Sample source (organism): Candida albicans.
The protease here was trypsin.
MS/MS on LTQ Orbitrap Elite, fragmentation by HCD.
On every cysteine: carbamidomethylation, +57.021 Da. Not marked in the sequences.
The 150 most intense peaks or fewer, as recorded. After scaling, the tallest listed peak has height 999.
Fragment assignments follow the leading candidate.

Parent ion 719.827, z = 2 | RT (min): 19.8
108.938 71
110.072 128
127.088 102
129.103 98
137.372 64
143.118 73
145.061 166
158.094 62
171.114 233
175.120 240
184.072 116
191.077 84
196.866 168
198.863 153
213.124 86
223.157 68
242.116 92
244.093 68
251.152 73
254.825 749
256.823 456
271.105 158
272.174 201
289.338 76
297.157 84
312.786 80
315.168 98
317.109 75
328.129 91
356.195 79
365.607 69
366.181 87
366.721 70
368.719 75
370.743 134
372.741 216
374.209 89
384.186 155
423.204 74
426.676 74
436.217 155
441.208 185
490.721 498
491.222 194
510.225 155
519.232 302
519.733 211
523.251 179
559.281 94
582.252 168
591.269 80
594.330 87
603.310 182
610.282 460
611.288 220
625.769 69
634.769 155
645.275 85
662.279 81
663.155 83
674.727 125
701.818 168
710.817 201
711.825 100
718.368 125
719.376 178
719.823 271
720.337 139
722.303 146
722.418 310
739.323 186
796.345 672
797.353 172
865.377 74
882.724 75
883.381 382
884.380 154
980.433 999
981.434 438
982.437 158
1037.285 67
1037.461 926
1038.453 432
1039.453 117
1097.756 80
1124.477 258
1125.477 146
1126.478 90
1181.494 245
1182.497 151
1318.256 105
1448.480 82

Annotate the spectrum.
175.120: y1 +R | 436.217: y4 +SSS | 523.251: y5 +S | 610.282: y6 +S | 739.323: y7 +E | 796.345: y8 +G | 883.381: y9 +S | 980.433: y10 +P | 490.721: y10 2+ | 1037.461: y11 +G | 519.232: y11 2+ | 1124.477: y12 +S | 1181.494: y13 +G | 634.769: y14 2+ +S | 171.114: b2 +LG | 315.168: b4 +SG | 158.094: y1-NH3 | 722.303: y7-NH3 | 865.377: y9-H2O | 510.225: y11-H2O 2+ | 582.252: y13-H2O 2+ | 625.769: y14-H2O 2+ | 297.157: b4-H2O | 384.186: b5-H2O | 441.208: b6-H2O | 143.118: a2 | 710.817: p-H2O 2+ | 719.823: p 2+ | 145.061: int GS | 242.116: int SGP | 491.222: y10 2+ isotope | 519.733: y11 2+ isotope | 611.288: y6 isotope | 797.353: y8 isotope | 884.380: y9 isotope | 981.434: y10 isotope | 982.437: y10 2nd isotope | 1125.477: y12 isotope | 1126.478: y12 2nd isotope | 1182.497: y13 isotope

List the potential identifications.
LGSGSGPSGESSSSSR - secure, 99%

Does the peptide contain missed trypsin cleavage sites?
No.

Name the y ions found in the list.
y1, y4, y5, y6, y7, y8, y9, y10, y11, y12, y13 and y14.

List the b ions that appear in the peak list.
b2 and b4.